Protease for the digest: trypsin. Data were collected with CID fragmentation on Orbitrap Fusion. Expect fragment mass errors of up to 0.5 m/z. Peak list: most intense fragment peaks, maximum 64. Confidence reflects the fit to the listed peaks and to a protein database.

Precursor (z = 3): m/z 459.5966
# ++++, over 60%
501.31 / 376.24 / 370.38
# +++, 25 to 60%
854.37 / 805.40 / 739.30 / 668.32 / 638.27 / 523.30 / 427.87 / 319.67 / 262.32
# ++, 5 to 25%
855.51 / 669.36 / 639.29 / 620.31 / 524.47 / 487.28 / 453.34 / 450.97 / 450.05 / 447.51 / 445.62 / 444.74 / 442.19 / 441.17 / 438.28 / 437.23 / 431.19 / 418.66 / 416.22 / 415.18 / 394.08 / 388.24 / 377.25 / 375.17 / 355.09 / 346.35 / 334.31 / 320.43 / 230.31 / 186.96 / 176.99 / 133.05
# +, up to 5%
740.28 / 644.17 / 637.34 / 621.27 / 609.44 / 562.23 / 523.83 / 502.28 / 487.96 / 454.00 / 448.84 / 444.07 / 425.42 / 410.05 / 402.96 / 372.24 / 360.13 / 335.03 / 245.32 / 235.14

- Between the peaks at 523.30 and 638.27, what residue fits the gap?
  The spacing comes out at 114.97. That corresponds to aspartate (D), residue mass 115.03.

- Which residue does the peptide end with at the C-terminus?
  Lysine, written K.

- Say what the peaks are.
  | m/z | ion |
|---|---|
| 376.24 | y_1 +K[TMT6plex] |
| 523.30 | y_2 +F |
| 262.32 | y_2++ |
| 638.27 | y_3 +D |
| 319.67 | y_3++ |
| 355.09 | y_4++ +A |
| 668.32 | b_4 |
| 739.30 | b_5 +A |
| 370.38 | b_5++ |
| 854.37 | b_6 +D |
| 427.87 | b_6++ |
| 620.31 | y_3-H2O |
| 346.35 | y_4-H2O++ |
| 416.22 | b_2-H2O |
| 418.66 | b_6-H2O++ |
| 639.29 | y_3 isotope |
| 669.36 | b_4 isotope |
| 740.28 | b_5 isotope |
| 855.51 | b_6 isotope |

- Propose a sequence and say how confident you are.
  #1 [TMT6plex]-FGSFADFK[TMT6plex] (very strong, 99%)

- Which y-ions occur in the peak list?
  y1, y2, y3 and y4.

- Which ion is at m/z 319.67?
  m/z: 319.67 | Ion: y_3++ | Description: the last 3 residues (DFK), charge 2+

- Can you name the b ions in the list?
  b4, b5 and b6.

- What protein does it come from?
  Superoxide dismutase [Fe] (sodB, P0AGD5), residues 101 to 108.